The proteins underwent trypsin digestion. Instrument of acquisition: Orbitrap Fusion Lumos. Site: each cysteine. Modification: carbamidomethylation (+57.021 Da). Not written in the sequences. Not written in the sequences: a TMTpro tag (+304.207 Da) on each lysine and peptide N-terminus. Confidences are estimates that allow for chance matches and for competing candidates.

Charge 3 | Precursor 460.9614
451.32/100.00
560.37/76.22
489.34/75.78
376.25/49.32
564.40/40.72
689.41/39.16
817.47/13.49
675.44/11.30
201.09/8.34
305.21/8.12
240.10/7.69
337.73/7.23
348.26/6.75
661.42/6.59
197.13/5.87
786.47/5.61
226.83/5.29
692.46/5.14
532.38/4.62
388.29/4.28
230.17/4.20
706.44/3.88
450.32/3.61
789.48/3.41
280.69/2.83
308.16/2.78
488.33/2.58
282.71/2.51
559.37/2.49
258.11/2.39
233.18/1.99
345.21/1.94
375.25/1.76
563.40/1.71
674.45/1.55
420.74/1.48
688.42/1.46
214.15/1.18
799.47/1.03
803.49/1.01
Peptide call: AIAEQLK
ID confidence: confident, 98%
Molecular formula: C50[13C]14H111N11[15N]4O17 | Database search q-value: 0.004 | Neutral mass: 1379.862 Da
Fragment ions:
451.32/100.00 [y1]
560.37/76.22 [b3]
489.34/75.78 [b2]
376.25/49.32 [b1]
564.40/40.72 [y2]
689.41/39.16 [b4]
817.47/13.49 [b5]
675.44/11.30 [y3-NH3]
201.09/8.34 [internal AE]
305.21/8.12 [intact tag]
240.10/7.69 [internal EQ-H2O]
337.73/7.23 [unassigned]
348.26/6.75 [a1]
661.42/6.59 [a4]
197.13/5.87 [unassigned]
786.47/5.61 [unassigned]
226.83/5.29 [unassigned]
692.46/5.14 [y3]
532.38/4.62 [a3]
388.29/4.28 [unassigned]
230.17/4.20 [unassigned]
706.44/3.88 [unassigned]
450.32/3.61 [unassigned]
789.48/3.41 [a5]
280.69/2.83 [unassigned]
308.16/2.78 [unassigned]
488.33/2.58 [unassigned]
282.71/2.51 [y2^2+]
559.37/2.49 [unassigned]
258.11/2.39 [internal EQ]
233.18/1.99 [unassigned]
345.21/1.94 [unassigned]
375.25/1.76 [unassigned]
563.40/1.71 [unassigned]
674.45/1.55 [y3-H2O]
420.74/1.48 [unassigned]
688.42/1.46 [unassigned]
214.15/1.18 [unassigned]
799.47/1.03 [b5-H2O]
803.49/1.01 [y4-H2O]